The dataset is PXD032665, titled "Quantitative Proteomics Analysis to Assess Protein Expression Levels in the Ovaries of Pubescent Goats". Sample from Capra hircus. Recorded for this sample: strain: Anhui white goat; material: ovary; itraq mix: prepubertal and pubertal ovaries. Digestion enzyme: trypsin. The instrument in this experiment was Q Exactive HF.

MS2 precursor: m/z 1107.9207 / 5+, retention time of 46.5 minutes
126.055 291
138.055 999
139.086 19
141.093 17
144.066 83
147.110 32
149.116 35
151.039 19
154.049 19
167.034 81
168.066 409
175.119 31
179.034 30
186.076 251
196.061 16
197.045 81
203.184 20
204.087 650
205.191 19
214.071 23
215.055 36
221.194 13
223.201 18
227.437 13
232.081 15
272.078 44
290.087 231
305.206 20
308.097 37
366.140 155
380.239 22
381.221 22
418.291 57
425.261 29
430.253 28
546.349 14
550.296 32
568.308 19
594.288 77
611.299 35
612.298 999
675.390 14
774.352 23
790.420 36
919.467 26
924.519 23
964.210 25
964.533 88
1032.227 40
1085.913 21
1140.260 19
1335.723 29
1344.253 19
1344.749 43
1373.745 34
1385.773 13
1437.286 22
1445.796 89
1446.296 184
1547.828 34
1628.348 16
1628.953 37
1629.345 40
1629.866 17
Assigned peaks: 138.055 is oxonium HexNAc fragment | 204.087 is oxonium HexNAc | 168.066 is oxonium HexNAc-2H2O | 186.076 is oxonium HexNAc-H2O | 290.087 is oxonium NeuGc-H2O | 1446.296 is Y1^2+i | 366.140 is oxonium HexHexNAc | 1445.796 is Y1^2 | 144.066 is oxonium HexNAc fragment | 418.291 is b(1) | 1344.749 is Y0^2+i | 308.097 is oxonium NeuGc | 790.420 is b(4) | 1373.745 is b(9) | 175.119 is y(1) | 425.261 is y(3) | 919.467 is b(5) | 964.210 is Y1^3 | 1085.913 is Y3^3 | 1344.253 is Y0^2 | 1628.348 is Y3^2 | 675.390 is b(3) | 546.349 is b(2)
Possible identities:
1) (+304.21)-IQEDEILLDK(+304.21)N(+2847.02)ITEHIR as its M+1 isotope (strong)
Mods: an iTRAQ 8-plex tag on the N-terminus, an iTRAQ 8-plex tag on K10 and an N-glycan of composition HexNAc7Hex6Fuc1NeuGc1 on N11
Elemental formula: C213[13C]14H377N39[15N]2O115
Bond coverage: 8 of 16
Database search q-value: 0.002
Source protein: Lipid-binding serum glycoprotein N-terminal domain-containing protein (A0A8C2P7J3)
Stretches of unproven order: I6-D9, K10-E14, H15-I16